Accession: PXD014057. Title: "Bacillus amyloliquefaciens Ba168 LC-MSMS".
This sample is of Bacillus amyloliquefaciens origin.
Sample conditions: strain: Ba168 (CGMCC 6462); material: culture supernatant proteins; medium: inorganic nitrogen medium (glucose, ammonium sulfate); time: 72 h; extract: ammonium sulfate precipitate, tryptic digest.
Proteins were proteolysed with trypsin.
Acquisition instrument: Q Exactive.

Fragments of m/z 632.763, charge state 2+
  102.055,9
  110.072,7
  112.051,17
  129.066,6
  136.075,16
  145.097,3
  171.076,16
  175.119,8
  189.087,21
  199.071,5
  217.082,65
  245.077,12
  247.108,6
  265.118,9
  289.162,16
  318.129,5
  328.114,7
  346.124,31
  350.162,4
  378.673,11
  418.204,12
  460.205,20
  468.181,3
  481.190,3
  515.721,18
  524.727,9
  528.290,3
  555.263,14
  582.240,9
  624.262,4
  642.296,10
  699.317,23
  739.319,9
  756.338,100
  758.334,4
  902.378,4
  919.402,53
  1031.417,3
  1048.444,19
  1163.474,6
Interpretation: TDEYGGSHENR - very high
Calculated monoisotopic mass: 1263.5116 Da
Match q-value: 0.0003
Species: Bacillus amyloliquefaciens
Observed mass: 1263.511 Da
Labelled peaks:
* 756.338 = y(7)
* 217.082 = b(2)
* 919.402 = y(8)
* 346.124 = b(3)
* 699.317 = y(6)
* 189.087 = a(2)
* 460.205 = y(8)++
* 1048.444 = y(9)
* 515.721 = y(9)-H2O++
* 289.162 = y(2)
* 136.075 = Y immonium
* 555.263 = y(4)
* 245.077 = int DE
* 418.204 = y(3)
* 378.673 = y(7)++
* 642.296 = y(5)
* 102.055 = E immonium
* 524.727 = y(9)++
* 739.319 = y(7)-NH3
* 582.240 = y(10)++
* 175.119 = y(1)
* 328.114 = b(3)-H2O
* 110.072 = H immonium
* 1163.474 = y(10)
* 318.129 = a(3)
* 199.071 = b(2)-H2O
* 350.162 = y(6)++
* 902.378 = y(8)-NH3
* 1031.417 = y(9)-NH3
* 468.181 = int SHEN